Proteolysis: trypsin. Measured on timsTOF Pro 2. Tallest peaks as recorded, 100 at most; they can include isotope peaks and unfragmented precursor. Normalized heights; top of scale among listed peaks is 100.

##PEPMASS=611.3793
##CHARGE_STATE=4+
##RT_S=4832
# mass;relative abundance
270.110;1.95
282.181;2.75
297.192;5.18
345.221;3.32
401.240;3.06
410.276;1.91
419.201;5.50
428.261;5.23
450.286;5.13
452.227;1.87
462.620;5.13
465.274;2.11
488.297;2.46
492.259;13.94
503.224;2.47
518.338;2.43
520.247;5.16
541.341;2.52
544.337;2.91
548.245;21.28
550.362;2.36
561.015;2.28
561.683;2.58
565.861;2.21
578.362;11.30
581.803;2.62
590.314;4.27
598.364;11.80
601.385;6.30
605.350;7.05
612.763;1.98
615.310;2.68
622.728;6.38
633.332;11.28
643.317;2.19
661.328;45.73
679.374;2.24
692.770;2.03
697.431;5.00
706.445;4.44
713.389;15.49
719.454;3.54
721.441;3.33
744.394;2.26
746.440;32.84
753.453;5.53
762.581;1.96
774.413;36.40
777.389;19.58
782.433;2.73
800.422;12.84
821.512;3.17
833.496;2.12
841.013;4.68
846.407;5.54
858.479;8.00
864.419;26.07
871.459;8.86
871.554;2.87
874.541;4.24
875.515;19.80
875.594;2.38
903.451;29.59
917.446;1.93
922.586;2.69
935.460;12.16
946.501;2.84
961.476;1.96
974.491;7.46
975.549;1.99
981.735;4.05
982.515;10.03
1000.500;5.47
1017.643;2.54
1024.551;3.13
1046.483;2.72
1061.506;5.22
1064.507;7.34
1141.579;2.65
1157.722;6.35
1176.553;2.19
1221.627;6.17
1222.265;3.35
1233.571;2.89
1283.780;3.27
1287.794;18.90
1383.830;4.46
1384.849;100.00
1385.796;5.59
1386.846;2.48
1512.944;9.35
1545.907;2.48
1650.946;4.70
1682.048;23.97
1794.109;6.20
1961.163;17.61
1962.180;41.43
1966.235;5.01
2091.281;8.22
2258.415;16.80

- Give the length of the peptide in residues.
  Residues: 24.

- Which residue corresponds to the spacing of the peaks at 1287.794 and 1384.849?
  The spacing comes out at 97.055. That corresponds to proline (P), residue mass 97.053.

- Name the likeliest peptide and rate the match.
  ALPAKPALPAKPSLLVPVGPRPPR
Est. probability: 99%

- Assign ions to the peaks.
  282.181: b3, 297.192: PAK internal, 410.276: LPAK internal, 544.337: y10^2, 561.015: y16^3, 578.362: b6, 605.350: y5-NH3, 697.431: y20^3, 753.453: y22^3, 841.013: y16^2, 858.479: y8-NH3, 875.515: y8, 1287.794: y12, 1384.849: y13, 1512.944: y14, 1794.109: y17, 1962.180: y19, 2258.415: y22